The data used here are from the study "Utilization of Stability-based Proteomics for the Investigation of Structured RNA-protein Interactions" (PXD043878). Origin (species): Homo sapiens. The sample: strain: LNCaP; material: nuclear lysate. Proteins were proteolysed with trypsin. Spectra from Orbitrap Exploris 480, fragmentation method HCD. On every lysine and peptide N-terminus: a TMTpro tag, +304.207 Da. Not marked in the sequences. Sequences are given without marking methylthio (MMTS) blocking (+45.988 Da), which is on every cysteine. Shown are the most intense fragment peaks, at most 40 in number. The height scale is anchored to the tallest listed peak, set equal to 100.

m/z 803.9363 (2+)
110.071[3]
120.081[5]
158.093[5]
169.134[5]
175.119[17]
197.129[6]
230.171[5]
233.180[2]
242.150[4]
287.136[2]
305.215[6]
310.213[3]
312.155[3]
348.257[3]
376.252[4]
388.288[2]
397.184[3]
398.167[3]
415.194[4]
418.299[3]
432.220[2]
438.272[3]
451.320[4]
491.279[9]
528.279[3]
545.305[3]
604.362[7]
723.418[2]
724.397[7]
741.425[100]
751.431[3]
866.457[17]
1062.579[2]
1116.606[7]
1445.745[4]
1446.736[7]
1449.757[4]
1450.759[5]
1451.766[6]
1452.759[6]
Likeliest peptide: ADLFDPVIQER - confident, 99%
Modifications: only the fixed ones | Chemical formula: C66[13C]7H116N16[15N]2O22 | Calculated mass: 1605.8687 Da | Error: -6.6 ppm | Backbone bonds with an ion: 8 of 10 | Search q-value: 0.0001 | Source protein: Creatine kinase U-type, mitochondrial (CKMT1A, P12532) | Position in protein: 119-129 | Observed mass: 1605.858 Da
Annotated peaks:
| m/z | ion |
|---|---|
| 120.081 | imm. F |
| 158.093 | y1-NH3 |
| 169.134 | int. PV-CO |
| 175.119 | y1 |
| 197.129 | int. PV |
| 242.150 | int. IQ |
| 287.136 | y2-NH3 |
| 305.215 | intact tag |
| 310.213 | int. PVI |
| 312.155 | int. DPV |
| 348.257 | a1 |
| 376.252 | b1 |
| 415.194 | y3-NH3 |
| 432.220 | y3 |
| 438.272 | int. PVIQ |
| 491.279 | b2 |
| 528.279 | y4-NH3 |
| 545.305 | y4 |
| 604.362 | b3 |
| 723.418 | y6-H2O |
| 724.397 | y6-NH3 |
| 741.425 | y6 |
| 751.431 | b4 |
| 866.457 | b5 |
| 1062.579 | b7 |
| 1116.606 | y9 |